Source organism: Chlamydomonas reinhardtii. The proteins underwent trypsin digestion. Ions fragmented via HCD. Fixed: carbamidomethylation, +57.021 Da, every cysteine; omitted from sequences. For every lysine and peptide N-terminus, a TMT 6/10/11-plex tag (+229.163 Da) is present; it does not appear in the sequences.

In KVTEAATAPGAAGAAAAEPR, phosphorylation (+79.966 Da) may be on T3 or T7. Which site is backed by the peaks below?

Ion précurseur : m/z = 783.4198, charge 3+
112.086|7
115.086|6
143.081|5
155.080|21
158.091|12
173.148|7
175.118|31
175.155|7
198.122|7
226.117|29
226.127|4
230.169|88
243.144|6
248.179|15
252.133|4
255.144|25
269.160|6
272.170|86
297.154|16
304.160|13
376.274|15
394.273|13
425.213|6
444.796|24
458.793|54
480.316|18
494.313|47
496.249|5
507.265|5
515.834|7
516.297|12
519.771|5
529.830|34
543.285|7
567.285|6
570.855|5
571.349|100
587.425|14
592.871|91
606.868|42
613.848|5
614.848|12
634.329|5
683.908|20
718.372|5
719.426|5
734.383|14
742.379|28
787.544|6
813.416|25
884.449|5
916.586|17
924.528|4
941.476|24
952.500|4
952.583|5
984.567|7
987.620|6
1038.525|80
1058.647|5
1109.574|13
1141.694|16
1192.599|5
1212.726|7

Judged by b4^2+ at 458.793, b5^2+ at 494.313 and b6^2+ at 529.830, the fit is to T7 and not to T3. T7 is the modified position, so the peptide reads KVTEAAT(+79.97)APGAAGAAAAEPR.

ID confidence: 99%
Fragment assignments:
112.086 → R-NH3 immonium
115.086 → internal AA-CO
143.081 → internal AA
155.080 → internal PG
158.091 → y1-NH3
175.118 → y1
226.117 → internal APG
230.169 → whole tag
255.144 → y2-NH3
272.170 → y2
297.154 → internal APGA
394.273 → b3^2+
425.213 → internal PGAAGA
458.793 → b4^2+
494.313 → b5^2+
519.771 → y12^2+
529.830 → b6^2+
543.285 → y5
571.349 → b7-H3PO4^2+
587.425 → b1
606.868 → b8-H3PO4^2+
683.908 → b10-H3PO4^2+
719.426 → b11-H3PO4^2+
742.379 → y8
787.544 → b3
813.416 → y9
884.449 → y10
916.586 → b4
941.476 → y11
987.620 → b5
1038.525 → y12
1058.647 → b6
1109.574 → y13
1141.694 → b7-H3PO4
1192.599 → y14-H3PO4
1212.726 → b8-H3PO4